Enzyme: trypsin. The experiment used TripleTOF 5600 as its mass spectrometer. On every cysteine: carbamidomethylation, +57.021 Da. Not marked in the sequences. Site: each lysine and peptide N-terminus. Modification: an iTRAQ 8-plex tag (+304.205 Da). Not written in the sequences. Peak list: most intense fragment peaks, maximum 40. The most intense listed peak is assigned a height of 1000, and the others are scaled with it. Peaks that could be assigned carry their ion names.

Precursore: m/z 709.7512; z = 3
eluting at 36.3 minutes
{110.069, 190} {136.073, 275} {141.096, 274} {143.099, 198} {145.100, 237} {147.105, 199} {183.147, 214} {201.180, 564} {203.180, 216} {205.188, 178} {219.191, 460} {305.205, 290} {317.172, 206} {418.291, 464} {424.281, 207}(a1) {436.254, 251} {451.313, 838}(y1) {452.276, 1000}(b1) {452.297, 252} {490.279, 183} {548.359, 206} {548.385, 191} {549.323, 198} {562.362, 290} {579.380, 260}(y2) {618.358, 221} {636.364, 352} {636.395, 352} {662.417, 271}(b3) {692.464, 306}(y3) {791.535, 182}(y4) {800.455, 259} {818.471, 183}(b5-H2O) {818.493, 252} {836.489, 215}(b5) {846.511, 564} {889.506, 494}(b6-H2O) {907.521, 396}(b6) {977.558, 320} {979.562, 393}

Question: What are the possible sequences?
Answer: FPLSSAASSALVIQK
ID confidence: confident

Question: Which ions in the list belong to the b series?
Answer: b1, b3, b5 and b6.

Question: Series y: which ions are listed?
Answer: y1, y2, y3 and y4.

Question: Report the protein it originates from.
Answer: Macro domain-containing protein (Ahy_A06g030208, A0A445CVJ3), residues 60 to 74.